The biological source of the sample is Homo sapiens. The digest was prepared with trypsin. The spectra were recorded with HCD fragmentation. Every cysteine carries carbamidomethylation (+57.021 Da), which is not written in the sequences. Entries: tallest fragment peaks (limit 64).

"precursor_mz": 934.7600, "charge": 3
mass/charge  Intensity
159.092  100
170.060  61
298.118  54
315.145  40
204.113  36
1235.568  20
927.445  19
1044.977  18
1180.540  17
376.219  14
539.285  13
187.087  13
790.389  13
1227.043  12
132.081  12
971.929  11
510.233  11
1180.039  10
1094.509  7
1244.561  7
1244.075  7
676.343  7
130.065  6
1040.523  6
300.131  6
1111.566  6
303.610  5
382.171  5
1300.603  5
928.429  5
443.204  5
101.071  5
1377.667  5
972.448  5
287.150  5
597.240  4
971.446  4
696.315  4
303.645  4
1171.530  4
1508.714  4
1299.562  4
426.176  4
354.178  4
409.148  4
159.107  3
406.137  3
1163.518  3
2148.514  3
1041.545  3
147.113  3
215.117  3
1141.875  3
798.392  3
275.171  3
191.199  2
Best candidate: WQQGNVFSCSVMHEALHNHYTQK isolated at M+1, 90%
PTMs: only the fixed ones
Chemical formula: C122H177N37O36S2
Explained intensity: 64%
Backbone bonds with an ion: 16 of 22
Observed mass: 2801.258 Da (M+1 peak)
Matched peaks: {"imm(Q)": 101.07, "y1+": 147.11, "imm(W)": 159.09, "y2+": 275.17, "a2+": 287.15, "b2-NH3+": 298.12, "int QGN": 300.13, "b2+": 315.15, "y3+": 376.22, "b3-NH3+": 426.18, "b3+": 443.20, "y4+": 539.29, "b5-NH3+": 597.24, "y5+": 676.34, "b6-NH3+": 696.32, "y6+": 790.39, "y7+": 927.45, "precursor-H2O+++": 928.43, "y16++": 971.45, "y8+": 1040.52, "y17++": 1044.98, "y18++": 1094.51, "y9+": 1111.57, "y20-NH3++": 1171.53, "y20++": 1180.04, "y20++ M+1": 1180.54, "y21-NH3++": 1235.57, "y21++": 1244.08, "y11+": 1377.67, "y12+": 1508.71}